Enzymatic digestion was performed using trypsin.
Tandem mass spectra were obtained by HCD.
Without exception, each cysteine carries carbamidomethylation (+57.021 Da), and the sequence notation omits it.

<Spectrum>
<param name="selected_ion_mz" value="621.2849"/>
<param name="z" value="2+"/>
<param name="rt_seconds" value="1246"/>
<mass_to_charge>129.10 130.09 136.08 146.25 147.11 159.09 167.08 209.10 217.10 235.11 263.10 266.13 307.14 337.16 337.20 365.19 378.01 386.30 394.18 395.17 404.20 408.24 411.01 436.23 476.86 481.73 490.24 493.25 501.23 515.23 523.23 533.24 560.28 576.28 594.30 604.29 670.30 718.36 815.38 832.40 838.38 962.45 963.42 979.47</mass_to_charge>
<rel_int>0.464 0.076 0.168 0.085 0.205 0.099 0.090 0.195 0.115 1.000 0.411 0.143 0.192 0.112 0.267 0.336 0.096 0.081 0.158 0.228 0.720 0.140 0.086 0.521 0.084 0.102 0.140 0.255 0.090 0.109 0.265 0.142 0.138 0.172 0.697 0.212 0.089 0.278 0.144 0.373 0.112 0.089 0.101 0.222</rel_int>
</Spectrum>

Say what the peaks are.
- y1-H2O, 129.10
- y1-NH3, 130.09
- y1, 147.11
- a2, 235.11
- b2, 263.10
- y2, 307.14
- y3, 404.20
- y8-NH3(2+), 481.73
- y8(2+), 490.24
- y4-H2O, 515.23
- y4, 533.24
- y6, 718.36
- y7-NH3, 815.38
- y7, 832.40
- b7, 838.38
- y8-NH3, 962.45
- y8, 979.47

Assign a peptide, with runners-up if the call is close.
DFFNGKEPCK 99%

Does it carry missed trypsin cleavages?
It contains 1, located after K6.

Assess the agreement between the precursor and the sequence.
Taking 621.2846 as the calculated m/z, the error equals +0.5 ppm.

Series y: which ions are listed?
y1, y2, y3, y4, y6, y7 and y8.